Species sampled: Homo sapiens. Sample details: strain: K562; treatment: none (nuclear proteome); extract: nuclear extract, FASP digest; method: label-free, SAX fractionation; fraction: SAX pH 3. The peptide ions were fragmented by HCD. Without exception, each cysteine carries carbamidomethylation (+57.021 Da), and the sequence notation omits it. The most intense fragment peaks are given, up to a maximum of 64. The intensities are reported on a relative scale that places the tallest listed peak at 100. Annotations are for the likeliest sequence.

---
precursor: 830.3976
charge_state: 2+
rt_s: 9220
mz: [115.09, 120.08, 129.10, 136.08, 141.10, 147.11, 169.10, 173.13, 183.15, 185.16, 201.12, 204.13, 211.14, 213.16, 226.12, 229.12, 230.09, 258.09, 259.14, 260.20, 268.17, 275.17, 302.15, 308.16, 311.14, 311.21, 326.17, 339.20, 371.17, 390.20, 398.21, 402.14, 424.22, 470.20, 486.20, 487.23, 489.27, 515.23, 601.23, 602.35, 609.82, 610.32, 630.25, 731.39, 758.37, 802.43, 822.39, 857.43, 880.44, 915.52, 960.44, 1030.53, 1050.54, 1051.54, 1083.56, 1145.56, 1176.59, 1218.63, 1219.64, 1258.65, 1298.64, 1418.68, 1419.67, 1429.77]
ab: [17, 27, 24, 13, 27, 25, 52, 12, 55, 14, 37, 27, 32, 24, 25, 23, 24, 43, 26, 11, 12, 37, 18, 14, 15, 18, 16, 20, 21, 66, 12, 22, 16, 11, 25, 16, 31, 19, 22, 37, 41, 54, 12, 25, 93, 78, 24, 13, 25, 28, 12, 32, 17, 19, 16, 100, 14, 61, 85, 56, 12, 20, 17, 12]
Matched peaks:
- 129.10: y1-18
- 147.11: y1
- 204.13: y2
- 275.17: y3
- 371.17: PCL internal
- 390.20: y4
- 402.14: b4
- 486.20: PCLD internal
- 489.27: y5
- 515.23: b5
- 601.23: PCLDD internal
- 602.35: y6
- 630.25: b6
- 731.39: y7
- 758.37: y14^2+
- 802.43: y8
- 915.52: y9
- 1030.53: y10
- 1145.56: y11
- 1258.65: y12
- 1418.68: y13
Proposed sequence: SGPCLDDIAELVDAGK
P(correct): 0.99
Mods: only the fixed ones | Elemental formula: C69H114N18O27S | Theoretical neutral mass: 1658.7822 Da | From protein: NAD(P)H oxidoreductase RTN4IP1, mitochondrial (RTN4IP1, Q8WWV3) | Protein's organism: Homo sapiens | Neutral mass: 1658.781 Da | Stretches of unproven order: S1-G2